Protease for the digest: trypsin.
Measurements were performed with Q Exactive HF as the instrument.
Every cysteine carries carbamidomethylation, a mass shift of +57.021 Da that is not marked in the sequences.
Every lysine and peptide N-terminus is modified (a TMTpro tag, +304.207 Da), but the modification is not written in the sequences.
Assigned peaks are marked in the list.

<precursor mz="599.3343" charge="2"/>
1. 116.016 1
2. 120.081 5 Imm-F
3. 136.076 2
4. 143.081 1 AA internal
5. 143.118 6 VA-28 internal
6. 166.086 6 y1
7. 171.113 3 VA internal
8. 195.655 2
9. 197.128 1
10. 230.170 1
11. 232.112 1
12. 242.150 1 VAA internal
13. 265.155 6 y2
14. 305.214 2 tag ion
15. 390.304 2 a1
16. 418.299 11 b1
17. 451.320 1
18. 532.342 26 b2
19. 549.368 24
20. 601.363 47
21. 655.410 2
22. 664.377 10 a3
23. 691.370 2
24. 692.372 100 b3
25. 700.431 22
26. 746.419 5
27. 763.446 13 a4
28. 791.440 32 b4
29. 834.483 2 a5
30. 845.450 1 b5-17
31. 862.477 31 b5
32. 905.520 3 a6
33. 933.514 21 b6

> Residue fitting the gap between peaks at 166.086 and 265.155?
Measured gap 99.069 versus residue mass 99.068: a match to valine (V).

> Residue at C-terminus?
F, that is, phenylalanine.

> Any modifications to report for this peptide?
No reportable modification.

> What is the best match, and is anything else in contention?
INCVAAVF (99%)